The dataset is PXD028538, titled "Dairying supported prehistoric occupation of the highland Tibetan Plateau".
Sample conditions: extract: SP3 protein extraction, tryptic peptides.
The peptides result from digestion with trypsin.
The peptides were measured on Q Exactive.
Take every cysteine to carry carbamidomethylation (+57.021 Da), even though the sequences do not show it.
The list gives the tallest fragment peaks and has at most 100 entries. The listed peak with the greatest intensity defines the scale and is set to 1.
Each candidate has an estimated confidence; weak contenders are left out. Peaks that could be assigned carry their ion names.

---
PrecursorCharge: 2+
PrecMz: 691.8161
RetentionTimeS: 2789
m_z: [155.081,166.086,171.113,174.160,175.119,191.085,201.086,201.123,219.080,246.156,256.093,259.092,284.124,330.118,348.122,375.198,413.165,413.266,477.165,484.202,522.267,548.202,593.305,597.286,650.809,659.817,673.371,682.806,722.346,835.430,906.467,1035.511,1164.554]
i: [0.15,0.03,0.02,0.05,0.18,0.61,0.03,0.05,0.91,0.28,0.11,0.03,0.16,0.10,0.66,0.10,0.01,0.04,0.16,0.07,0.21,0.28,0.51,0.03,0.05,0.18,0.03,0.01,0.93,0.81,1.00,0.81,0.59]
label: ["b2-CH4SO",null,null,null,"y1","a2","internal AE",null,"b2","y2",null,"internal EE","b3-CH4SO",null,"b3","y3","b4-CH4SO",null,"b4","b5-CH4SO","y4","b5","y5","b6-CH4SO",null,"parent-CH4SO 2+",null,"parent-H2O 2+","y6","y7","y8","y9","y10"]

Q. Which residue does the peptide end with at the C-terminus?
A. That is arginine (R).

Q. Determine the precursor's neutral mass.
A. M = (m/z − 1.00728) × 2 = 1381.618 Da.

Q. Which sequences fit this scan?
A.
- M[+15.9949]AEEAIEAFEAR | 99%

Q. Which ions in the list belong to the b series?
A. b2, b3, b4 and b5.

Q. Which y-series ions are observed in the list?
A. y1, y2, y3, y4, y5, y6, y7, y8, y9 and y10.